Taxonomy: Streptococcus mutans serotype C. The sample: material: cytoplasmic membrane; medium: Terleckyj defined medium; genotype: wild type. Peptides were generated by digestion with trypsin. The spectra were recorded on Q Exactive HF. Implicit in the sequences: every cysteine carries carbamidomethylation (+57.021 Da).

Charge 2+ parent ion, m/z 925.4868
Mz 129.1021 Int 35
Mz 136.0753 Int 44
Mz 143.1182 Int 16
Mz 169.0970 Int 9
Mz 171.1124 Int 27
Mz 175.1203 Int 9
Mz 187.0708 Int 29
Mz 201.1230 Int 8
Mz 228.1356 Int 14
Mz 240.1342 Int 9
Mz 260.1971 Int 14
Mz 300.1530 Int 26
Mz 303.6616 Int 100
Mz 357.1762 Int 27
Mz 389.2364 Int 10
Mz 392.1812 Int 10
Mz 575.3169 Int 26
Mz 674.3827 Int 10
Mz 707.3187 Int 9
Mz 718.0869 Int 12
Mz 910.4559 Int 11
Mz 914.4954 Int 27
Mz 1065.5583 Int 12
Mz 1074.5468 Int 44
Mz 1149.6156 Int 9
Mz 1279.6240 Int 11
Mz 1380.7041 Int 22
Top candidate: GLGELTDVYEVVWEKL (prob. 99%)
Elemental formula: C86H132N18O27; Monoisotopic mass: 1848.9509 Da; Precursor mass error: +4.4 ppm; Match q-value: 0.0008; From protein: Phosphoribosylaminoimidazole-succinocarboxamide synthase (purC, Q8DWL6); Residues: 216-231; Observed mass: 1848.959 Da
Annotated peaks: {"136.08": "imm Y", "143.12": "a2", "171.11": "b2", "228.14": "b3", "260.20": "y2", "300.15": "int LGE", "357.18": "b4", "389.24": "y3", "392.18": "int VYE", "575.32": "y4", "674.38": "y5", "1065.56": "y8", "1380.70": "y11"}